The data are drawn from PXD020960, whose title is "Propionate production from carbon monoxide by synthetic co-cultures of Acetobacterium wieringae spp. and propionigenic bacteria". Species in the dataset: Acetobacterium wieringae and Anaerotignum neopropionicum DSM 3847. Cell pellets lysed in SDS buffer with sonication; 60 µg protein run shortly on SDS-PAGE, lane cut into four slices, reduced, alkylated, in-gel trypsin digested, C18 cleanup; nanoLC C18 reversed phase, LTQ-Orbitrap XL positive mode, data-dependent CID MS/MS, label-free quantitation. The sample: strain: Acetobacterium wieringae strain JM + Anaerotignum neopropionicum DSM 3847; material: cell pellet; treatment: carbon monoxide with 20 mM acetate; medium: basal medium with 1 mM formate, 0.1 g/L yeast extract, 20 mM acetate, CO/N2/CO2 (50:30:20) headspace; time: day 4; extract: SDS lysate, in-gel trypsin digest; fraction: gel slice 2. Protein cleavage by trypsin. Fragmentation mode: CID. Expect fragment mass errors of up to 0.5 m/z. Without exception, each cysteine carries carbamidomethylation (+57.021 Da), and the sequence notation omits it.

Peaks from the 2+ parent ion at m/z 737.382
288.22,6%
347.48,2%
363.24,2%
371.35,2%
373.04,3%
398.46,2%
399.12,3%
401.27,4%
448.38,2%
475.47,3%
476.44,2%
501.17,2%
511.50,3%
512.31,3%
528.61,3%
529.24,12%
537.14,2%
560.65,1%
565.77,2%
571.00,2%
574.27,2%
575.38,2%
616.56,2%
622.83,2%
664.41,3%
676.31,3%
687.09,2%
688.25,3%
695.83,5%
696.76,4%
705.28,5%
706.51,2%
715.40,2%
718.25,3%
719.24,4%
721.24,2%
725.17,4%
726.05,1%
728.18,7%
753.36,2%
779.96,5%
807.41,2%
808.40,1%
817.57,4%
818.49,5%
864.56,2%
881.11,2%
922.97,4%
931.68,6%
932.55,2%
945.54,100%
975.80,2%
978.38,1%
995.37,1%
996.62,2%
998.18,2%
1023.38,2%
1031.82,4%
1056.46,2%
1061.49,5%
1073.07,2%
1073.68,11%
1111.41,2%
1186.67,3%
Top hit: AGIAESDSDVILQR, probability 60%
Neutral mass: 1472.749 Da
Peak labels: 501.17 a6 | 529.24 b6 or y4 | 945.54 y8